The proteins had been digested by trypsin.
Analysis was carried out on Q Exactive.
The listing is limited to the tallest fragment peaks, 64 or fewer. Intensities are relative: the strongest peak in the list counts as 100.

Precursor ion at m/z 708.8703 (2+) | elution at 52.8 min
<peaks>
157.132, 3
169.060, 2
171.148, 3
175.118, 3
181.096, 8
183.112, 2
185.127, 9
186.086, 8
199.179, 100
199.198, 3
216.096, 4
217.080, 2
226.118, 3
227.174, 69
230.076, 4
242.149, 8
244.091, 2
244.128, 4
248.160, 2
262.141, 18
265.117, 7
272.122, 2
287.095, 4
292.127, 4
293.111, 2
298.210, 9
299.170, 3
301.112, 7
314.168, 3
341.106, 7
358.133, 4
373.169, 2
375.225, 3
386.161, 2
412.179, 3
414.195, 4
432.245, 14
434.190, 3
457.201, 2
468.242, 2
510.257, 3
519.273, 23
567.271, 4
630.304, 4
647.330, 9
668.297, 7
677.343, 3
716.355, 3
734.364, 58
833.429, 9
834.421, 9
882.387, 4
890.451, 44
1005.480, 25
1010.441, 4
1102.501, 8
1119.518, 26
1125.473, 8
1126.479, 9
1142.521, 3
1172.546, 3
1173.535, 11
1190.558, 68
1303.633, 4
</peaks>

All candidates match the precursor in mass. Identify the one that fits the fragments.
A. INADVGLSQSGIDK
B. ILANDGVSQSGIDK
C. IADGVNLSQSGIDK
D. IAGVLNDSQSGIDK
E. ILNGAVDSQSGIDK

Answer: B
Counting the matched b and y ions gives 9 for A, 14 for B, 8 for C, 9 for D and 10 for E.

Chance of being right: 0.99
Peak assignments: 262.14 [y_2] | 375.23 [y_3] | 432.25 [y_4] | 519.27 [y_5] | 647.33 [y_6] | 734.36 [y_7] | 833.43 [y_8] | 890.45 [y_9] | 1005.48 [y_10] | 1119.52 [y_11] | 1190.56 [y_12] | 1303.63 [y_13] | 227.17 [b_2] | 298.21 [b_3] | 244.13 [y_2-H2O] | 630.30 [y_6-NH3] | 716.36 [y_7-H2O] | 1102.50 [y_11-NH3] | 1172.55 [y_12-H2O] | 1173.54 [y_12-NH3] | 510.26 [b_5-NH3] | 567.27 [b_6-NH3] | 199.18 [a_2] | 157.13 [int. LA-CO] | 185.13 [int. LA] | 186.09 [int. AN] | 216.10 [int. SQ] | 230.08 [int. ND] | 272.12 [int. DGV] | 287.10 [int. NDG] | 299.17 [int. LAN] | 301.11 [int. AND] | 358.13 [int. ANDG] | 373.17 [int. SGID] | 386.16 [int. NDGV] | 414.20 [int. LAND]